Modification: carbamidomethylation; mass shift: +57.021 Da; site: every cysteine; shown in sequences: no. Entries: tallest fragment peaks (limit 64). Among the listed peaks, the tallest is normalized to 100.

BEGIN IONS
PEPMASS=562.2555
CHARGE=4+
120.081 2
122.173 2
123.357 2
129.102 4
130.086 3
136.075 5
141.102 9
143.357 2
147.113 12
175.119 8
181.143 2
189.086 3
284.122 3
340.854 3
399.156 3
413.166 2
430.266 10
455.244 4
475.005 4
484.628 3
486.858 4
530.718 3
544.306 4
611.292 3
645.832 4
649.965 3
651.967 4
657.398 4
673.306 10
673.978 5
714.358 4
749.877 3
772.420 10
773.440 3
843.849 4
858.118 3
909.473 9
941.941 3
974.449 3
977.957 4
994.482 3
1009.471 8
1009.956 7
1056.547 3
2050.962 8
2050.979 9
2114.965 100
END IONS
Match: MPADDAM[Oxidation]AHAYFHDLNPSVK
Chance of being right: 0.70
Close rivals: M[Oxidation]PADDAMAHAYFHDLNPSVK (confidence 0.30)
Same sequence; the site is what is uncertain.
Neutral mass: 2244.993 Da
Peak identities under the best match: {"147.113": "y1", "430.266": "y4", "544.306": "y5", "657.398": "y6", "772.420": "y7", "909.473": "y8", "455.244": "y8++", "1056.547": "y9", "645.832": "y11++", "714.358": "y12++", "749.877": "y13++", "611.292": "y16+++", "1009.471": "y18++", "673.306": "y18+++", "2114.965": "y19", "129.102": "y1-H2O", "130.086": "y1-NH3", "2050.962": "y19-CH4SO", "284.122": "int PAD", "120.081": "immonium F", "136.075": "immonium Y"}

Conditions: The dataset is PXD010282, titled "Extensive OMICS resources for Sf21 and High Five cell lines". Species listed for the study: Spodoptera frugiperda and Trichoplusia ni. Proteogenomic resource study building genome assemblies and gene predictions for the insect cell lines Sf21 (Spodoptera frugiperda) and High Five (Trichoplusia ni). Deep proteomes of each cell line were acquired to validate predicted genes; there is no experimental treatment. Conditions of this sample: strain: High Five; material: cells; extract: tryptic peptides, high pH reversed-phase prefractionated; method: MaxQuant Andromeda peak list, HCD FTMS. The digesting enzyme was trypsin. The software merged each recognised isotope cluster into one peak at charge 1.